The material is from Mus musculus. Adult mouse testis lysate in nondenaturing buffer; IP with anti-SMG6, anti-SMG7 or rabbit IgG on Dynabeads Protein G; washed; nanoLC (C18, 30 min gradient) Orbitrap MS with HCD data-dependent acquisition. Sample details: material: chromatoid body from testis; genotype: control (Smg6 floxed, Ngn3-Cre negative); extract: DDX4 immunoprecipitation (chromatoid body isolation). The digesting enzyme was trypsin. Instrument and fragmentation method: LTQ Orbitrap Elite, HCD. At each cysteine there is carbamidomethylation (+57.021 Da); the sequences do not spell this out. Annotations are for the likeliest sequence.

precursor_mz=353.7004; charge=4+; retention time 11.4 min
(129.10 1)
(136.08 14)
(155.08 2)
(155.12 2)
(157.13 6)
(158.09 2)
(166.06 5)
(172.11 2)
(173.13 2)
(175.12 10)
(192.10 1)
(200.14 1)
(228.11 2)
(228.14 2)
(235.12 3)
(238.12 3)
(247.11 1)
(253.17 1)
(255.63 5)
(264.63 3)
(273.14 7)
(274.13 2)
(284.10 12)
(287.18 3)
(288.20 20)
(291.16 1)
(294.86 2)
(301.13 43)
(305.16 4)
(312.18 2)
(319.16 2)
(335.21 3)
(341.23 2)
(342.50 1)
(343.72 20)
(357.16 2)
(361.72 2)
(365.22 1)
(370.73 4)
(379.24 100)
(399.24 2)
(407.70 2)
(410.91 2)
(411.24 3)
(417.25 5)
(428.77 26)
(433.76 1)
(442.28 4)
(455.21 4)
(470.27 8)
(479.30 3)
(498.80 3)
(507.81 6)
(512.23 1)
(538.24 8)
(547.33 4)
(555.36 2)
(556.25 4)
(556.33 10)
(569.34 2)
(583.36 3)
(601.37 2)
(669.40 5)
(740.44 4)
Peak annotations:
| m/z | ion |
|---|---|
| 175.12 | y1 |
| 288.20 | y2 |
| 417.25 | y3 |
| 287.18 | y4^2+ |
| 343.72 | y5^2+ |
| 379.24 | y6^2+ |
| 428.77 | y7^2+ |
| 479.30 | y8^2+ |
| 507.81 | y9^2+ |
| 301.13 | b2 |
| 455.21 | b4 |
| 556.25 | b5 |
| 158.09 | y1-NH3 |
| 399.24 | y3-H2O |
| 669.40 | y5-NH3 |
| 335.21 | y5-NH3^2+ |
| 740.44 | y6-NH3 |
| 370.73 | y6-NH3^2+ |
| 498.80 | y9-H2O^2+ |
| 547.33 | y10-H2O^2+ |
| 538.24 | b5-H2O |
| 319.16 | b6-H2O^2+ |
| 273.14 | a2 |
| 155.08 | int. PG |
| 235.12 | int. HP |
| 341.23 | int. ALR |
| 470.27 | int. ALRE |
| 136.08 | immonium Y |
Candidates, best first:
#1 YHPGTVALREIR (0.99)
PTMs: none
Calculated monoisotopic mass: 1410.7732 Da
Mass error: -0.5 ppm
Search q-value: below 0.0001
Source protein: Histone H3 (H3f4, A0A8I4SYN6)
Residues: 42-53
Neutral mass: 1410.772 Da